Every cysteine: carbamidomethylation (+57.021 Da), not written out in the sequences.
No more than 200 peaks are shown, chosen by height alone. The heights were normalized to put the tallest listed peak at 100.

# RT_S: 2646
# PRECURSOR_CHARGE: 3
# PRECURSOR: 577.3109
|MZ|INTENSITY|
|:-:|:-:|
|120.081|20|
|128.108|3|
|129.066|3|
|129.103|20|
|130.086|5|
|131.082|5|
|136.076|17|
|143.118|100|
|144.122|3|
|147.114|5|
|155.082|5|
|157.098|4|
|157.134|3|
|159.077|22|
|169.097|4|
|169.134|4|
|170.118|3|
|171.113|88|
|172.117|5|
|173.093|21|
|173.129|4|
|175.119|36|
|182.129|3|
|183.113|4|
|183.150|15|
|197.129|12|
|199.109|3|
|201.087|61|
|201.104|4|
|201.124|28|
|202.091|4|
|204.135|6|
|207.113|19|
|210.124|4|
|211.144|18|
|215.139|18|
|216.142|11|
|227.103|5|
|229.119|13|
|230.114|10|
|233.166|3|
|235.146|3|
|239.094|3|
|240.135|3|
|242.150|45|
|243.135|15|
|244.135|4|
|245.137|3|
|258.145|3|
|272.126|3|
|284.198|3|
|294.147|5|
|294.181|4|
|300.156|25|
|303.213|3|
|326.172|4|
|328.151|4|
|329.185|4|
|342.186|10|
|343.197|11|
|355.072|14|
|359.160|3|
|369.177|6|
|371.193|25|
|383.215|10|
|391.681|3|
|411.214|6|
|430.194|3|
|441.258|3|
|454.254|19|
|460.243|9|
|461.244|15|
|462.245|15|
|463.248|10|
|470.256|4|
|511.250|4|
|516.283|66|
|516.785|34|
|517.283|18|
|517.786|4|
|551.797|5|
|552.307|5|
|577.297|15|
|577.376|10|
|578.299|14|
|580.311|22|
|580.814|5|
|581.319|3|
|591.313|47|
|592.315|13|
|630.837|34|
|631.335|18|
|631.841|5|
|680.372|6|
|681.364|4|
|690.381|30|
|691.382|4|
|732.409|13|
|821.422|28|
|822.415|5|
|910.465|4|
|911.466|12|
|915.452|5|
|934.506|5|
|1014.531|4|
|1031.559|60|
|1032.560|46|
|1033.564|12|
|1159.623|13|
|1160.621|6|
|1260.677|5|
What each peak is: 175.119: y_1; 383.215: y_3; 454.254: y_4; 591.313: y_5; 690.381: y_6; 821.422: y_7; 411.214: y_7^2+; 934.506: y_8; 1031.559: y_9; 516.283: y_9^2+; 551.797: y_10^2+; 1159.623: y_11; 580.311: y_11^2+; 1260.677: y_12; 630.837: y_12^2+; 680.372: y_13^2+; 171.113: b_2; 242.150: b_3; 371.193: b_4; 1014.531: y_9-17; 681.364: b_8-18; 143.118: a_2; 343.197: a_4; 129.066: internal-GA; 131.082: internal-TG-28; 159.077: internal-TG; 169.097: internal-AP; 173.093: internal-AE-28; 173.129: internal-VT-28; 183.113: internal-VT-18; 183.150: internal-PL-28; 201.087: internal-AE; 201.124: internal-VT; 211.144: internal-PL; 229.119: internal-EV; 230.114: internal-TGA; 240.135: internal-VTG-18; 258.145: internal-VTG; 300.156: internal-VAE; 329.185: internal-VTGA; 342.186: internal-PLM; 144.122: a_2 isotope; 172.117: b_2 isotope; 202.091: internal-AE isotope; 516.785: y_9^2+ isotope; 517.283: y_9^2+ 2nd isotope; 517.786: y_9^2+ 3rd isotope; 580.814: y_11^2+ isotope; 581.319: y_11^2+ 2nd isotope; 592.315: y_5 isotope; 631.335: y_12^2+ isotope; 631.841: y_12^2+ 2nd isotope; 691.382: y_6 isotope; 1032.560: y_9 isotope; 1033.564: y_9 2nd isotope; 1160.621: y_11 isotope
Top candidate: AVAEVTGAPLMVHAAHR [99%]
Matched intensity: 73%
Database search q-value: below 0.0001
Species: Paracoccus denitrificans

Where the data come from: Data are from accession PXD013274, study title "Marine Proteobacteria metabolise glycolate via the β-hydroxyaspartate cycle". This sample is of Paracoccus denitrificans PD1222 origin. Recorded for this sample: strain: PD1222; material: cells; time: mid-exponential phase; extract: SDS lysate, tryptic peptides (SP3). For digestion, trypsin was used. For these measurements the instrument was Q Exactive.